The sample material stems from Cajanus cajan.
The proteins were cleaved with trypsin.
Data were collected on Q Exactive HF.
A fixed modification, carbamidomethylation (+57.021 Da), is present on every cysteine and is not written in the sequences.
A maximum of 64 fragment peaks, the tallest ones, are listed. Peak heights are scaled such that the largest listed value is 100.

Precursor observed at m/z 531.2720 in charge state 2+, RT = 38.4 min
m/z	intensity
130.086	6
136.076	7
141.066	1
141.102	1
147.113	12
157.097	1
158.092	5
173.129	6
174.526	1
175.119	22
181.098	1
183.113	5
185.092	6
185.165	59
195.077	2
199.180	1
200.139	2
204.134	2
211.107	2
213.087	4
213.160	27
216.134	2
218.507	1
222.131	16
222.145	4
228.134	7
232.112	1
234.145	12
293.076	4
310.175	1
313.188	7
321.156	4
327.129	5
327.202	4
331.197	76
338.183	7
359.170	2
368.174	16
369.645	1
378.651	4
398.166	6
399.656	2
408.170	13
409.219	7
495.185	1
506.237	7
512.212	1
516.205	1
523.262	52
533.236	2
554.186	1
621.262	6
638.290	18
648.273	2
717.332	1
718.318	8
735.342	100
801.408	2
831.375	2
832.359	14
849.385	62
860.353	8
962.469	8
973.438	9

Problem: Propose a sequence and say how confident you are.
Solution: VLNPDNAYR (firm, 99%)

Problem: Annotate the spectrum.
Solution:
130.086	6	?
136.076	7	imm(Y)
141.066	1	?
141.102	1	?
147.113	12	?
157.097	1	?
158.092	5	y1-NH3
173.129	6	?
174.526	1	?
175.119	22	y1
181.098	1	?
183.113	5	?
185.092	6	PD-CO internal
185.165	59	a2
195.077	2	?
199.180	1	?
200.139	2	LN-CO internal
204.134	2	?
211.107	2	?
213.087	4	PD internal
213.160	27	b2
216.134	2	?
218.507	1	?
222.131	16	?
222.145	4	?
228.134	7	LN internal
232.112	1	?
234.145	12	?
293.076	4	?
310.175	1	b3-NH3
313.188	7	?
321.156	4	y2-NH3
327.129	5	NPD internal
327.202	4	b3
331.197	76	?
338.183	7	y2
359.170	2	y6-H2O²⁺
368.174	16	y6²⁺
369.645	1	?
378.651	4	?
398.166	6	PDNA internal
399.656	2	?
408.170	13	?
409.219	7	y3
495.185	1	?
506.237	7	y4-NH3
512.212	1	?
516.205	1	?
523.262	52	y4
533.236	2	?
554.186	1	?
621.262	6	y5-NH3
638.290	18	y5
648.273	2	?
717.332	1	y6-H2O
718.318	8	y6-NH3
735.342	100	y6
801.408	2	?
831.375	2	y7-H2O
832.359	14	y7-NH3
849.385	62	y7
860.353	8	?
962.469	8	y8
973.438	9	?

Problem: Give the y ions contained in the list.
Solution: y1, y2, y3, y4, y5, y6, y7 and y8.

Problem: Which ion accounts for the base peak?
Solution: The peak at m/z 735.342 is assigned to y6, which represents the last 6 residues (PDNAYR), charge 1+.